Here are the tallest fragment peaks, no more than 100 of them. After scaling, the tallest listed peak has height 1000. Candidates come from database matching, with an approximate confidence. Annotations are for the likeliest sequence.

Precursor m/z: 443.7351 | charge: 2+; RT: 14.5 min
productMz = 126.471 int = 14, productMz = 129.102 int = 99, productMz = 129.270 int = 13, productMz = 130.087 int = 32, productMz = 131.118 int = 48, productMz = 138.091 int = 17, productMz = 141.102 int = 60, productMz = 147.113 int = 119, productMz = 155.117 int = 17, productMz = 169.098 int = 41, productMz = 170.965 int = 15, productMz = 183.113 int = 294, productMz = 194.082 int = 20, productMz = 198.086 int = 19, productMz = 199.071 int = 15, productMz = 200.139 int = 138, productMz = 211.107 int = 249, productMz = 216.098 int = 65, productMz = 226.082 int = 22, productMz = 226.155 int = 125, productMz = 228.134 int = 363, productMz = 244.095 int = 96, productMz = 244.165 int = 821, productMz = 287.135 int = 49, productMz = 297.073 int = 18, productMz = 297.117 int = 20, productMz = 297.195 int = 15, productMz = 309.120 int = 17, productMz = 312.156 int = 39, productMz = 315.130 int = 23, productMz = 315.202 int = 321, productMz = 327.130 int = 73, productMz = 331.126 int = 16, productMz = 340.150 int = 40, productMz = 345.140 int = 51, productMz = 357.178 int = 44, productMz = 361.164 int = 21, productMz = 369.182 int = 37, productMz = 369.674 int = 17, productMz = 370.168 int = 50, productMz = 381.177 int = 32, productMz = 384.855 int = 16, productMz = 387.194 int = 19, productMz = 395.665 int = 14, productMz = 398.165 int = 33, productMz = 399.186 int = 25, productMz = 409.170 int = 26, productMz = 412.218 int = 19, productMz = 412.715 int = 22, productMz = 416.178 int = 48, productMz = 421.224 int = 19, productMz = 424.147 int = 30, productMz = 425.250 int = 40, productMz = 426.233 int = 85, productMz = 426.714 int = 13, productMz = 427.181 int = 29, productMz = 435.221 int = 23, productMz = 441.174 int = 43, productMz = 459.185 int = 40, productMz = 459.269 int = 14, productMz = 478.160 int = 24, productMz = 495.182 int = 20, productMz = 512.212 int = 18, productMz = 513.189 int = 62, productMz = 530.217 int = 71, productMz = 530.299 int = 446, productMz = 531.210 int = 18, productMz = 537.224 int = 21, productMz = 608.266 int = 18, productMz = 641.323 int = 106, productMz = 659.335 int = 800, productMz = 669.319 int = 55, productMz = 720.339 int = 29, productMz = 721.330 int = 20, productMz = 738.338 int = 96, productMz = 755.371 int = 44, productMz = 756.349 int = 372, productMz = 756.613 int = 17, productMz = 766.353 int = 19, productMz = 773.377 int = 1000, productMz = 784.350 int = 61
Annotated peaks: y1 147.113, y2 244.165, y3 315.202, y6 659.335, y7 773.377, y7++ 387.194, b2 228.134, b3 357.178, y1-H2O 129.102, y1-NH3 130.087, y2-H2O 226.155, y4-H2O 425.250, y4-NH3 426.233, y6-H2O 641.323, y7-H2O 755.371, y7-NH3 756.349, b2-NH3 211.107, b3-NH3 340.150, b4-NH3 427.181, a2 200.139, precursor-NH3++ 435.221, internal-AP-CO 141.102, internal-AP 169.098, internal-SQ-H2O 198.086, internal-SQ 216.098, internal-NE-H2O 226.082, internal-NE 244.095, internal-SQA 287.135, internal-ESQ-H2O 327.130, internal-NES 331.126, internal-ESQ 345.140, internal-ESQA 416.178, internal-NESQ 459.185
Peptide candidates:
* LNESQAPK [very strong, 99%]
Formula: C37H63N11O14
Theoretical neutral mass: 885.4556 Da
Precursor error: +0.1 ppm
Cleavages seen: 6 of 7
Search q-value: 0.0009
Protein's organism: Staphylococcus aureus
Precursor neutral mass: 885.456 Da
Stretches of unproven order: S4-Q5

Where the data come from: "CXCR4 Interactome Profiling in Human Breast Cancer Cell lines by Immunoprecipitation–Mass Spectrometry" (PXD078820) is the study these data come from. Material from Homo sapiens was analysed. The study maps proteins interacting with the chemokine receptor CXCR4 in human breast cancer cell lines by immunoprecipitation–mass spectrometry. CXCR4 pull-downs were done in MDA-MB-231 cells (control, wild-type CXCR4 overexpression, Δ242–248 CXCR4 overexpression) and HCC70 cells (control, wild-type CXCR4 overexpression), each with matched IgG control pull-downs. CXCR4 or IgG immunoprecipitates (25 µg) reduced with TCEP, alkylated with iodoacetamide, trypsin-digested 16 h at 37 °C, C18 desalted. Recorded for this sample: material: breast cancer cells; treatment: IgG control immunoprecipitation. Proteolysis was carried out with trypsin. Precursors were fragmented using HCD; instrument: Q Exactive HF.